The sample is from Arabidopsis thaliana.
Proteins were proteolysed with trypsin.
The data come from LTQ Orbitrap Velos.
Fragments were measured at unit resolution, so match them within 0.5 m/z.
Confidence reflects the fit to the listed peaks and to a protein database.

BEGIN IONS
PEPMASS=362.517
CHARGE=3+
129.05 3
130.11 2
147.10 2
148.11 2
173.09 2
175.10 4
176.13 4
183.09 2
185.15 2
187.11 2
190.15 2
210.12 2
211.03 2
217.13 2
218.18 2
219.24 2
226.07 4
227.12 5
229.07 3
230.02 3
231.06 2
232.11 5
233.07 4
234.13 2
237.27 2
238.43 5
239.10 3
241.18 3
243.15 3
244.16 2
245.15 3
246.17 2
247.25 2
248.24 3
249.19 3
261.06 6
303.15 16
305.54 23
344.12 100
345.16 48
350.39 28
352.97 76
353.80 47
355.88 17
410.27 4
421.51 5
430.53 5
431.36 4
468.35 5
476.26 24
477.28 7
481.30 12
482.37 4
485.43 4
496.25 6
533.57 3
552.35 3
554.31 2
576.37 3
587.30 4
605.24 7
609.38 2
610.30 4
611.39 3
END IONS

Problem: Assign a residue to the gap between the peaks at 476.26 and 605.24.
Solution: Delta = 128.98; match: glutamate (E) (residue mass 129.04).

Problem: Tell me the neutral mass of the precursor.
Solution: The calculation (m/z − 1.00728) × 3 returns 1084.529 Da.

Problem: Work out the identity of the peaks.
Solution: 476.26 -> y3 | 305.54 -> b6 2+ | 303.15 -> y4 2+ | 481.30 -> b5 | 605.24 -> y4 | 477.28 -> y3 iso1 | 175.10 -> y1 | 410.27 -> b4 | 610.30 -> b6 | 482.37 -> b5 iso1

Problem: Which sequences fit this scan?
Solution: KPPSAEDWR
Assignment confidence: probable, 95%
Other possibilities: none in contention

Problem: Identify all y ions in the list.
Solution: y1, y3 and y4.

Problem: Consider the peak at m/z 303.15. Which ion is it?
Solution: Peak at m/z 303.15, assigned y4 2+: the last 4 residues (EDWR), charge 2+.

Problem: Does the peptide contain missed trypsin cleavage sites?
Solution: No site was missed.